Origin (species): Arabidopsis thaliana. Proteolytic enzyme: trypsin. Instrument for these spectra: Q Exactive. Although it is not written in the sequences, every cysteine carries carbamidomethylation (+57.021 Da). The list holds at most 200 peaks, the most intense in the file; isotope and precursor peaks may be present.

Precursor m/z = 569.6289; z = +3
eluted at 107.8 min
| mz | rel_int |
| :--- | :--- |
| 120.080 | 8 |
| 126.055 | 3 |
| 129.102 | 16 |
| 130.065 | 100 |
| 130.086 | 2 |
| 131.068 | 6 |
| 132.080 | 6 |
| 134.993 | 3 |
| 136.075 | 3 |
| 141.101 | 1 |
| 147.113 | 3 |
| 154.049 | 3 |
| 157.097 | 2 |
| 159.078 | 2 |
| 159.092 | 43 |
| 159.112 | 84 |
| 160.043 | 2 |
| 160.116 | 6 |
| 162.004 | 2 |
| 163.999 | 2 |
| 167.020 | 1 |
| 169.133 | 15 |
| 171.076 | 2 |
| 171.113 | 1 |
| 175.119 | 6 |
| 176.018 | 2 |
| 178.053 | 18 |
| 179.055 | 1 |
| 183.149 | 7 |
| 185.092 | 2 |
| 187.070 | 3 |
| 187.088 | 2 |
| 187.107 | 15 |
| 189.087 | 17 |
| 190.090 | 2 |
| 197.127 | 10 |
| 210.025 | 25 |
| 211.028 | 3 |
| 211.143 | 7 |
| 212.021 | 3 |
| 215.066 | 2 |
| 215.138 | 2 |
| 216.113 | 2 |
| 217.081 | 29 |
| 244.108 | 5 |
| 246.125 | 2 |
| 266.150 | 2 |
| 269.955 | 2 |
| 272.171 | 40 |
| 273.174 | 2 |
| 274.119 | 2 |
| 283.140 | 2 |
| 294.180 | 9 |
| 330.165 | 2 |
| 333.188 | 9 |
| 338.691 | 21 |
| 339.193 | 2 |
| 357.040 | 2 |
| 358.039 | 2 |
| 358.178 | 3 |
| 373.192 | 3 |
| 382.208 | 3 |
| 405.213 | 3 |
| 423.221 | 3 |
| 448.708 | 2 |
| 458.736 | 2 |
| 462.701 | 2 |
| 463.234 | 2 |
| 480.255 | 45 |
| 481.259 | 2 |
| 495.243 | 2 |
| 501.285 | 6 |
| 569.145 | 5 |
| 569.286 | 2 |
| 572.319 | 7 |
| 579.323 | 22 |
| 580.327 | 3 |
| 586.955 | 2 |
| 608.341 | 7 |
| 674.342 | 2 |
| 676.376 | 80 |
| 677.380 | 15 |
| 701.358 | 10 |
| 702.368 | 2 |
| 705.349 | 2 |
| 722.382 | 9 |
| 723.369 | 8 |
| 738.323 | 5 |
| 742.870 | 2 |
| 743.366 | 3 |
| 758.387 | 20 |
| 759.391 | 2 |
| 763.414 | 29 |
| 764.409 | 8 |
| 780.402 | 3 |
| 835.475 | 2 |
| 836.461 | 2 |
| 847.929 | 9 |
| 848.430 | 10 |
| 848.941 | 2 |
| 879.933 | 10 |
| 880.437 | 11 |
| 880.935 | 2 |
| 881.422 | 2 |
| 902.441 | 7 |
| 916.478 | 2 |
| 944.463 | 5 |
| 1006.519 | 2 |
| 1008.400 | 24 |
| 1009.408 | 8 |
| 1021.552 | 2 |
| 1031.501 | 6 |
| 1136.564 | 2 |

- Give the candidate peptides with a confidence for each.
  KCLVAEGWSPVFASR [high, 99%]

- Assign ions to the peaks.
  120.080  F immonium
159.092  W immonium
175.119  y(1)
333.188  y(3)
338.691  y(6) 2+
339.193  y(6) 2+ M+1
373.192  int CLV
382.208  y(7) 2+
405.213  int VFAS
463.234  y(4)-NH3
480.255  y(4)
481.259  y(4) M+1
495.243  y(9)-NH3 2+
501.285  b(4)
572.319  b(5)
579.323  y(5)
580.327  y(5) M+1
676.376  y(6)
677.380  y(6) M+1
701.358  b(6)
723.369  b(13) 2+
758.387  b(7)
759.391  b(7) M+1
763.414  y(7)
944.463  b(8)
1006.519  y(9)
1031.501  b(9)
Likely co-fragmented peptide: SVSELPIM[Oxidation]HQDWLNGKEFK, 4+, precursor 569.29. Ions: y(1) 147.113, b(2) 187.107, y(2) 294.180, y(3) 423.221, y(5) 608.341, y(6) 722.382, y(8) 1021.552, y(9) 1136.564